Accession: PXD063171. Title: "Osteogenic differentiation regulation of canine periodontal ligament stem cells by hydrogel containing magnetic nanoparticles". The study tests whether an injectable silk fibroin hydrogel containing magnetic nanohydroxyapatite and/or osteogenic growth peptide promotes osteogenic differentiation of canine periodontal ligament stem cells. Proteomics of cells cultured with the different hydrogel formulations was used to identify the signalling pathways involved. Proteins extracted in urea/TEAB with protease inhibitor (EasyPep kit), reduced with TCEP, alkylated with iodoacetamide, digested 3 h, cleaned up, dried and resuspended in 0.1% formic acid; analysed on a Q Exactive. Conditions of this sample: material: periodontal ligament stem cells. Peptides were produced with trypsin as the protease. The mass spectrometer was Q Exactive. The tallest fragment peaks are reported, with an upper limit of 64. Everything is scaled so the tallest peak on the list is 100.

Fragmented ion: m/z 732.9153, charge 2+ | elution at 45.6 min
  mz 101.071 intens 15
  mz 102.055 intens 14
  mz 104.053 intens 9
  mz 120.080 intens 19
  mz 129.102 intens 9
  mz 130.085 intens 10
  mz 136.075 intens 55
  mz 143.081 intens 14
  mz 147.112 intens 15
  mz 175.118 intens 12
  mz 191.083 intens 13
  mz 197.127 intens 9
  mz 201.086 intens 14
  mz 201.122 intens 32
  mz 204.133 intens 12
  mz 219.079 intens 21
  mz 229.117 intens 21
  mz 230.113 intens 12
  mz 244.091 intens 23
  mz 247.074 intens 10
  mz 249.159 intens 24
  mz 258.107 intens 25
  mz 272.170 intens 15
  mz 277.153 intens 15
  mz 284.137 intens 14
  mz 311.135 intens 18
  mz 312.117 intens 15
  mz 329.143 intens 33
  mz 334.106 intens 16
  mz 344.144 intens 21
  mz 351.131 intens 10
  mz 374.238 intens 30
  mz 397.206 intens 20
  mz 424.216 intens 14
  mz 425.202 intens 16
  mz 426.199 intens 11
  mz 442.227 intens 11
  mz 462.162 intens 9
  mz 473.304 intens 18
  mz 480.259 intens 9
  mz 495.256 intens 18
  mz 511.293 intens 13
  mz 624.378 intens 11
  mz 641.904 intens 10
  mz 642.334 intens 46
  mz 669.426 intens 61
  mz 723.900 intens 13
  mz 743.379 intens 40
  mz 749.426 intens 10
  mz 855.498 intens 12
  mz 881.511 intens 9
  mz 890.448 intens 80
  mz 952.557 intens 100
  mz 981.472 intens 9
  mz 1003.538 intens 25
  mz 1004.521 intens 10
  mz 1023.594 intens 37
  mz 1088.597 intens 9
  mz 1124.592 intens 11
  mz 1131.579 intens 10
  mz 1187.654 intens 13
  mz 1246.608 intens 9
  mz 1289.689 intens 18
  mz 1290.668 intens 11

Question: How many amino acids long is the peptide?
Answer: 14 residues in total.

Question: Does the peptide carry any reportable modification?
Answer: No, none to report.

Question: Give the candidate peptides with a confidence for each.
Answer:
  QEALAPWPVVGLGK, very high

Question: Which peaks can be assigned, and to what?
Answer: 952.557 (y9), 669.426 (y7), 1023.594 (y10), 329.143 (b3), 374.238 (y4), 258.107 (b2), 495.256 (b5-H2O), 311.135 (b3-H2O), 473.304 (y5), 425.202 (b4-NH3), 101.071 (a1), 147.112 (y1), 312.117 (b3-NH3), 102.055 (immonium E), 424.216 (b4-H2O), 723.900 (parent-H2O(2+)), 855.498 (y8), 230.113 (a2), 204.133 (y2), 442.227 (b4), 1131.579 (b11-NH3), 130.085 (y1-NH3), 129.102 (y1-H2O), 480.259 (PWPV internal)

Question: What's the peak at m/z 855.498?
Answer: That's y8 at m/z 855.498, in other words the last 8 residues (WPVVGLGK), charge 1+.

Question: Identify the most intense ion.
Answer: The ion observed at m/z 952.557 is y9. It represents the last 9 residues (PWPVVGLGK), charge 1+.